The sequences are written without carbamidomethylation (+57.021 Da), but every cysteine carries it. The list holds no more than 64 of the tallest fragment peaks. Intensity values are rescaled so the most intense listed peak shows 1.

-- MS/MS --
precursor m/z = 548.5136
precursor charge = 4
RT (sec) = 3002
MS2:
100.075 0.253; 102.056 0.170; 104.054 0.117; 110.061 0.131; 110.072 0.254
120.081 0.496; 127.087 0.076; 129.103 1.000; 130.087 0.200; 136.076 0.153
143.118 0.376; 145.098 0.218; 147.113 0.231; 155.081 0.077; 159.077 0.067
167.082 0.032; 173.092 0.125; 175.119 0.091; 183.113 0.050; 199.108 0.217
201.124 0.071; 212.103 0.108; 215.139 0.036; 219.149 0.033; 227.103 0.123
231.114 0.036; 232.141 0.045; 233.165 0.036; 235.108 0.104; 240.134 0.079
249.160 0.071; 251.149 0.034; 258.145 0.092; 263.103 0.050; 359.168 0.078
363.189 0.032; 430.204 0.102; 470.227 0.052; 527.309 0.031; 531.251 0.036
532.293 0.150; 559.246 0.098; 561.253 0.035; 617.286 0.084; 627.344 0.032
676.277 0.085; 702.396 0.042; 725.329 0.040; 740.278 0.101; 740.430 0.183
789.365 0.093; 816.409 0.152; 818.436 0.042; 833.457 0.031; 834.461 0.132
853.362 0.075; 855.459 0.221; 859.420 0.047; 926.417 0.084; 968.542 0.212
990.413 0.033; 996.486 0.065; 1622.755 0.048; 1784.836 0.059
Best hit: ATGIPEKDFLEHLDDM(+15.99)SEK, probable, 90%
PTMs: oxidation on M16
Matched intensity: 48%
Bond coverage: 6 of 18
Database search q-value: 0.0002
Source protein: Aldehyde-alcohol dehydrogenase (adhE, A0A0B7H3C5)
Position in protein: 812-830
Neutral mass: 2190.025 Da
Residues whose order the peaks leave open: A1-T2, G3-E11, D14-M16, S17-E18
Ion assignments:
129.103 → y1-H2O
120.081 → imm(F)
110.072 → imm(H)
147.113 → y1
145.098 → a2
130.087 → y1-NH3
102.056 → imm(E)
173.092 → b2
104.054 → imm(M)
212.103 → b3-H2O
740.278 → y6
789.365 → y7-CH4SO
258.145 → y2-H2O
676.277 → y6-CH4SO
926.417 → y8-CH4SO
155.081 → b2-H2O
853.362 → y7
1784.836 → y15-CH4SO
470.227 → int PEKD
561.253 → y5-CH4SO
990.413 → y8
363.189 → y3

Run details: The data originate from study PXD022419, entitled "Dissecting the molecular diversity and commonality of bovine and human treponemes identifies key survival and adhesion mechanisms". Sample details: material: cell pellet. The proteins underwent trypsin digestion. Instrument used: Q Exactive.